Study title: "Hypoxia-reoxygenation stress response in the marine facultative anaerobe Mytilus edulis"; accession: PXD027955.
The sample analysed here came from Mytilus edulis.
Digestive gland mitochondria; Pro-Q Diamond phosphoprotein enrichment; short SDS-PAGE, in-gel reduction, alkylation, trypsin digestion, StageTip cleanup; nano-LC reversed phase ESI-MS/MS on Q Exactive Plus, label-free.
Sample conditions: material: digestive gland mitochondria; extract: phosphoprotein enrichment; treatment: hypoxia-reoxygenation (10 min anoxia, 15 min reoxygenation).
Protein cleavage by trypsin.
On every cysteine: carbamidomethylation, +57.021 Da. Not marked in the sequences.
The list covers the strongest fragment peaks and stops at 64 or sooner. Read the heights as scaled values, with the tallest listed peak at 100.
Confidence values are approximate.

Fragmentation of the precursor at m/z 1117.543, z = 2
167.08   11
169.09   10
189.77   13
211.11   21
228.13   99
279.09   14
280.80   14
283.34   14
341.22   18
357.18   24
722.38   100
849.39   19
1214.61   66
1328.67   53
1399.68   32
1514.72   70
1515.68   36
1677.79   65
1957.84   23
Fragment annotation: 722.38 y6, 1214.61 y10, 1328.67 y11 +N, 1399.68 y12 +A, 1514.72 y13 +D, 1677.79 y14 +Y, 228.13 b2 +VQ, 341.22 b3 +L, 211.11 b2-NH3, 1957.84 b17-NH3, 357.18 int QLD
Plausible peptides:
* VQLDTYDANTDYINANYIK (90%)
Formula: C99H148N24O35
Explained intensity: 81%
Residues whose order the peaks leave open: V1-Q2, D4-T5, T10-I13, N14-K19